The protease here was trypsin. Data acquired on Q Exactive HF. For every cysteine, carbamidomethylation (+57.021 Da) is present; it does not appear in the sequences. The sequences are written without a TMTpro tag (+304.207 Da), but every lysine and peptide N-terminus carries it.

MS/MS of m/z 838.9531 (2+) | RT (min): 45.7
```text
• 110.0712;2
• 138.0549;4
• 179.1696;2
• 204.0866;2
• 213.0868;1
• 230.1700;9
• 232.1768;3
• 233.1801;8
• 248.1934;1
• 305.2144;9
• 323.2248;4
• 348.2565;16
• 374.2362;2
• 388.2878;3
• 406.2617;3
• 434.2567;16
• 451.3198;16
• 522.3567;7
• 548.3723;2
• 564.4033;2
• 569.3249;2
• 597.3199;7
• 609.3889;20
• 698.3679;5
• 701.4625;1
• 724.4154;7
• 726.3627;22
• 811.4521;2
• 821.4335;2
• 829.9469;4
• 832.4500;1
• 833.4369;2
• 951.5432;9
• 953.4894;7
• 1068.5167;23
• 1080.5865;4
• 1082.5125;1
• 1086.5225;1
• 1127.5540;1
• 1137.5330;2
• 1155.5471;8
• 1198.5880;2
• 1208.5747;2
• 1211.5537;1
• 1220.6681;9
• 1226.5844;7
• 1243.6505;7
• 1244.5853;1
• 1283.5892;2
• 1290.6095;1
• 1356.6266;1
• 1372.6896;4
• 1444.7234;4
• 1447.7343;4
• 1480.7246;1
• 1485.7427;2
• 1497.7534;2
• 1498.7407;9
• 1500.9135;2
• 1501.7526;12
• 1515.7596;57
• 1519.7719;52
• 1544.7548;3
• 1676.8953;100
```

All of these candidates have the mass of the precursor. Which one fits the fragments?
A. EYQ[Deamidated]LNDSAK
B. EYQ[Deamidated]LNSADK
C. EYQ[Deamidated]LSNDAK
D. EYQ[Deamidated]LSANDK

Answer A: EYQ[Deamidated]LNDSAK. b and y ion matches: 14 for A, 10 for B, 10 for C and 8 for D.

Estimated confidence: confident, 99%
Interpreted peaks:
m/z 451.32: y1
m/z 522.36: y2
m/z 609.39: y3
m/z 724.42: y4
m/z 951.54: y6
m/z 1080.59: y7
m/z 1243.65: y8
m/z 434.26: b1
m/z 597.32: b2
m/z 726.36: b3
m/z 953.49: b5
m/z 1068.52: b6
m/z 1155.55: b7
m/z 1226.58: b8
m/z 821.43: b4-H2O
m/z 1137.53: b7-H2O
m/z 1208.57: b8-H2O
m/z 406.26: a1
m/z 569.32: a2
m/z 698.37: a3
m/z 1127.55: a7
m/z 1198.59: a8
m/z 829.95: p-H2O²⁺
m/z 1676.90: p
m/z 305.21: whole tag